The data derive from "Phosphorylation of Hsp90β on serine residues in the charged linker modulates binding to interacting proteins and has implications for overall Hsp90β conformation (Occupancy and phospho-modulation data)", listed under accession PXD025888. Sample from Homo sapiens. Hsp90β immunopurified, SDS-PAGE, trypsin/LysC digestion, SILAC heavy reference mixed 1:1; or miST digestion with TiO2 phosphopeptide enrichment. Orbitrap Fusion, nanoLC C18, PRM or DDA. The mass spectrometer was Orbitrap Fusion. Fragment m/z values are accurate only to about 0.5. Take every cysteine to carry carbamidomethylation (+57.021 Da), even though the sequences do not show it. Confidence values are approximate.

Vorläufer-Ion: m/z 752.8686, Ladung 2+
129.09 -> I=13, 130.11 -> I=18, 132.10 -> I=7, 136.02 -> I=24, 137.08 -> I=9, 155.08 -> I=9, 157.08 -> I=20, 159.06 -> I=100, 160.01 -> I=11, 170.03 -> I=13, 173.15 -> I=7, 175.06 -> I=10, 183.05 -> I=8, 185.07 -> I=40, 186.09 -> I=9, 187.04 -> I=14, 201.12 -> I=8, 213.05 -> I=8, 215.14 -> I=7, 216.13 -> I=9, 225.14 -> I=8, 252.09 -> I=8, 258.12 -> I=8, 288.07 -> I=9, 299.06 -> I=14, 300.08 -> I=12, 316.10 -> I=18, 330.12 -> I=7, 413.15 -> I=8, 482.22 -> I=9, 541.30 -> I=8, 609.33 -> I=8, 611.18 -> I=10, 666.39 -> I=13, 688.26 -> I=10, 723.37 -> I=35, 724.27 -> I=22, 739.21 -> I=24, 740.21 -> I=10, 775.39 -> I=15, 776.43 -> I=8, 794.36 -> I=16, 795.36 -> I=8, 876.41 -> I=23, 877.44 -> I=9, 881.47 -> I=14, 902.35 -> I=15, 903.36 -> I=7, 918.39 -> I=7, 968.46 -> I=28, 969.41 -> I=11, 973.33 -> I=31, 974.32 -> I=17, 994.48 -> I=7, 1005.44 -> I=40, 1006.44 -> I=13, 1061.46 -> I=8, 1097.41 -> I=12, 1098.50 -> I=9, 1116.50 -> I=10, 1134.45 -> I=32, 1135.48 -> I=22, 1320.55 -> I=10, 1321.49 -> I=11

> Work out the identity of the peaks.
300.08 (y(2)), 413.15 (y(3)), 541.30 (y(4)), 688.26 (y(5)), 775.39 (y(6)), 876.41 (y(7)), 1005.44 (y(8)), 1134.45 (y(9)), 1116.50 (y(9)-H2O), 482.22 (b(4)-H2O), 611.18 (b(5)-H2O), 157.08 (a(2)), 185.07 (y(1) or b(2)), 1320.55 (y(10) or b(11)), 159.06 (Imm-W), 776.43 (y(6) 13C), 877.44 (y(7) 13C), 1006.44 (y(8) 13C), 1135.48 (y(9) 13C)

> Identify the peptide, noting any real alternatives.
- ALWEETSFQLDR[Label:13C(6)15N(4)] (prob. 0.99)

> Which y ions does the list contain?
y2, y3, y4, y5, y6, y7, y8 and y9.

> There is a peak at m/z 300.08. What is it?
m/z 300.08 is labelled y(2), which refers to the last 2 residues (DR), charge 1+.